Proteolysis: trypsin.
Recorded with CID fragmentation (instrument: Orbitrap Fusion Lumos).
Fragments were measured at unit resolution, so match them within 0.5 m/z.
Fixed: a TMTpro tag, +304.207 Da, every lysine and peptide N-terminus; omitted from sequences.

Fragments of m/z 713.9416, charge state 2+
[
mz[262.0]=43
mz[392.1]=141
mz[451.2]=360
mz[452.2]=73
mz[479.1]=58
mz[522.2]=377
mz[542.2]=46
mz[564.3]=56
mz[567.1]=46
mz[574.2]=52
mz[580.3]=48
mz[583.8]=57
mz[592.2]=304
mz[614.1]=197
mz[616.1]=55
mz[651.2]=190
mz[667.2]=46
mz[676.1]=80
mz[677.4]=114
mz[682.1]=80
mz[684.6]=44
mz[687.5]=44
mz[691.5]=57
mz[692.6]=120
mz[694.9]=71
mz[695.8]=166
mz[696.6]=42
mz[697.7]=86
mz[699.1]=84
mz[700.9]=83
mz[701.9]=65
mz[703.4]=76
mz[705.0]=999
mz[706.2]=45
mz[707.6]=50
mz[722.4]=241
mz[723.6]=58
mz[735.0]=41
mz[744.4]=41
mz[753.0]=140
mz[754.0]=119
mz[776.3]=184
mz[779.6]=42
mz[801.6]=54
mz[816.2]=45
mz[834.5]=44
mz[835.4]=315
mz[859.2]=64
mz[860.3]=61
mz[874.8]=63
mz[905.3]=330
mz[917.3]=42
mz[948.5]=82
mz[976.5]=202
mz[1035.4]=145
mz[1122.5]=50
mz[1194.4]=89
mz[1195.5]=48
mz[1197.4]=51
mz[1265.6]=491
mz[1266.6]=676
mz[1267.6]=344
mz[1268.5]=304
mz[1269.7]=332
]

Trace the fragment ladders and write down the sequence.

Taking the precursor at m/z 713.9416 with its charge of 2+, we get a neutral mass of 1425.869 Da.

y ions, from the C-terminus, starting at water plus a proton (19.018):
y2 522.2: +503.2 = a gap, perhaps A + K(+304.21)
y3 651.2: +129.0 = E
y4 722.4: +71.2 = A
y5 835.4: +113.0 = L/I
y6 948.5: +113.1 = L/I
y7 1035.4: +86.9 = S
Spacing between the final y ion and MH+: 391.5 = S with the terminal +304.21

Series: b; read from: N-terminus; start: a proton (1.007):
b1 392.1: +391.1 = S with the terminal +304.21
b2 479.1: +87.0 = S
b3 592.2: +113.1 = L/I
b5 776.3: +184.1 = a gap, perhaps A + L/I, or P + S
b6 905.3: +129.0 = E
b7 976.5: +71.2 = A
From: last b ion; to: whole peptide (MH+ - H2O); difference: 432.4 = K(+304.21)

The sequence assigned to this spectrum is SSILAEAK, and its computed mass is 1425.869 Da. The steps do not tell L from I, so the letters chosen there are not shown by the ladders.

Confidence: very high, 99%
Fragment ions:
392.1 b1
451.2 y1 or a2
479.1 b2
522.2 y2
564.3 a3
574.2 b3-H2O
592.2 b3
651.2 y3
677.4 a4
687.5 b4-H2O
705.0 precursor-H2O++
722.4 y4
723.6 y4 M+1
776.3 b5
835.4 y5
905.3 b6
948.5 y6
976.5 b7
1035.4 y7